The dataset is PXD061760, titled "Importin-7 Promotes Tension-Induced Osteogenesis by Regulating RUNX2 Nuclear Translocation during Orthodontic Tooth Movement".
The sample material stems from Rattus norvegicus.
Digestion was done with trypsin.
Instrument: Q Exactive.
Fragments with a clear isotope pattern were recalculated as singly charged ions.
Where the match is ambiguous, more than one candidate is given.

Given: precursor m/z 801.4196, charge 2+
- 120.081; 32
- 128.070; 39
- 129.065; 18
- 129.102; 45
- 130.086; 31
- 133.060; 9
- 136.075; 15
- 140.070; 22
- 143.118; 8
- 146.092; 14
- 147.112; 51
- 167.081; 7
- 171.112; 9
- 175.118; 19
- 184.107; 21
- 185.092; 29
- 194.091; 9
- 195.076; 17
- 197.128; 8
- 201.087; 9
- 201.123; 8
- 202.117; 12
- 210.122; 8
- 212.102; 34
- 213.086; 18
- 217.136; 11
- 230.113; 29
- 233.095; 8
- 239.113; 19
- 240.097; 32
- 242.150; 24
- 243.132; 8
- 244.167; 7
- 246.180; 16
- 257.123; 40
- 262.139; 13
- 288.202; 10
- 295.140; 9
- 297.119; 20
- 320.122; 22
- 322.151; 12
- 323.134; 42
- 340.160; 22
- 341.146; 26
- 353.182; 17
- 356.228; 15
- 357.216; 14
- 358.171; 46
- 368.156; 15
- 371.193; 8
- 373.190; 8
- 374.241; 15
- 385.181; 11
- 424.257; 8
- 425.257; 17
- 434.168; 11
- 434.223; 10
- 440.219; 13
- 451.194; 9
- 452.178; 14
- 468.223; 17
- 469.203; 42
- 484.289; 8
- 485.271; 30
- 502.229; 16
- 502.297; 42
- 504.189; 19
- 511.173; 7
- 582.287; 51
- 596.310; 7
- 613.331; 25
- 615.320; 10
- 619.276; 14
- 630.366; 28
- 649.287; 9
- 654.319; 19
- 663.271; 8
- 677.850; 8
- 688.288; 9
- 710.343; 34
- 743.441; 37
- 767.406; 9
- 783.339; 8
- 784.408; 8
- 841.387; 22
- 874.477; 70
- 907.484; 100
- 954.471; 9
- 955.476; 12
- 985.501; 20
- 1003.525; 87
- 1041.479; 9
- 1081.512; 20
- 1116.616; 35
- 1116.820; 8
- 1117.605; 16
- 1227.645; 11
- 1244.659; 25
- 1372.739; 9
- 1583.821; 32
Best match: QTQQLEMLQQQVK
Estimated probability: 0.99
Next best: none
Modified residues: none; Elemental formula: C67H116N20O23S; Calculated mass: 1600.8243 Da; Explained intensity: 55%; Bond coverage: 11 of 12; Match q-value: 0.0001; From protein: Ankycorbin (Rai14, Q5U312); Position in protein: 912-924; Neutral mass: 1600.825 Da; Order not shown by the fragments: Q1-T2
Matched peaks:
129.102: y1-H2O
130.086: y1-NH3
147.112: y1
202.117: a2
212.102: b2-H2O
213.086: b2-NH3
230.113: b2
242.150: int. QL
243.132: int. LE
246.180: y2
257.123: int. QQ
340.160: b3-H2O
341.146: b3-NH3
353.182: int. QLE-H2O
356.228: y3-H2O
357.216: y3-NH3
358.171: b3
371.193: int. QLE
373.190: int. MLQ
374.241: y3
385.181: int. QQQ
468.223: b4-H2O
469.203: b4-NH3
484.289: y4-H2O
485.271: y4-NH3
502.229: int. QLEM
502.297: y4
582.287: b5-NH3
613.331: y5-NH3
630.366: y5
677.850: y11-H2O++
710.343: b6-H2O
743.441: y6
841.387: b7-H2O
874.477: y7
954.471: b8-H2O
985.501: y8-H2O
1003.525: y8
1116.616: y9
1227.645: y10-NH3
1244.659: y10
1372.739: y11